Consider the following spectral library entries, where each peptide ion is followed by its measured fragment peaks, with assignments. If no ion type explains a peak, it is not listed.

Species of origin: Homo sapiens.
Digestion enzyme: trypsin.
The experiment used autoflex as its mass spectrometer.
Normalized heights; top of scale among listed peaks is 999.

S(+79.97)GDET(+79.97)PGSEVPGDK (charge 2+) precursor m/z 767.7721
225.025[27] (b_2)
242.074[21] (b_3-H3PO4)
340.052[20] (b_3)
371.122[62] (b_4-H3PO4)
398.203[29] (y_4-H2O)
416.212[999] (y_4)
441.099[20] (a_4)
469.097[52] (b_4)
470.221[107] (internal PGSEV)
515.282[70] (y_5)
549.260[27] (y_11-H3PO4^2)
552.132[252] (b_5-H3PO4)
598.252[23] (y_11^2)
644.328[62] (y_6)
650.109[86] (b_5)
655.759[22] (y_12^2)
706.210[35] (b_7-H3PO4)
718.781[834] (parent-H3PO4^2)
731.354[73] (y_7)
758.766[54] (parent-H2O^2)
788.381[37] (y_8)
885.428[591] (y_9)
922.278[110] (b_9-H3PO4)
968.460[66] (y_10-H3PO4)
1020.265[40] (b_9)
1021.349[313] (b_10-H3PO4)
1066.446[131] (y_10)
1101.326[21] (b_10-H2O)
1119.323[199] (b_10)
Match probability: 99%

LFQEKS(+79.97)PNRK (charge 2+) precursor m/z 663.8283
261.156[37] (b_2)
389.210[58] (b_3)
405.172[39] (internal FQE)
484.762[91] (y_8-H3PO4^2)
496.296[38] (y_4-H2O)
514.307[254] (y_4)
518.258[37] (b_4)
558.298[50] (y_9-H3PO4^2)
583.334[114] (y_5-H3PO4)
590.774[50] (b_9^2)
598.283[44] (y_9-H2O^2)
607.296[51] (y_9^2)
614.843[999] (parent-H3PO4^2)
628.334[37] (b_5-H2O)
629.315[33] (b_5-NH3)
654.831[92] (parent-H2O^2)
809.391[53] (y_6)
813.367[54] (b_6)
840.453[37] (y_7-H3PO4)
1066.505[33] (y_8)
Match probability: 99%

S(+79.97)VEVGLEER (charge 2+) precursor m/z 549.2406
298.140[78] (b_3-H3PO4)
302.155[72] (y_5^2)
378.101[44] (b_3-H2O)
396.116[119] (b_3)
397.203[44] (b_4-H3PO4)
433.206[225] (y_3)
500.265[43] (parent-H3PO4^2)
546.291[137] (y_4)
585.300[38] (y_5-H2O)
603.308[999] (y_5)
684.356[47] (y_6-H2O)
696.356[38] (b_7-H3PO4)
702.376[920] (y_6)
813.412[223] (y_7-H2O)
831.411[627] (y_7)
930.484[44] (y_8)
Match probability: 99%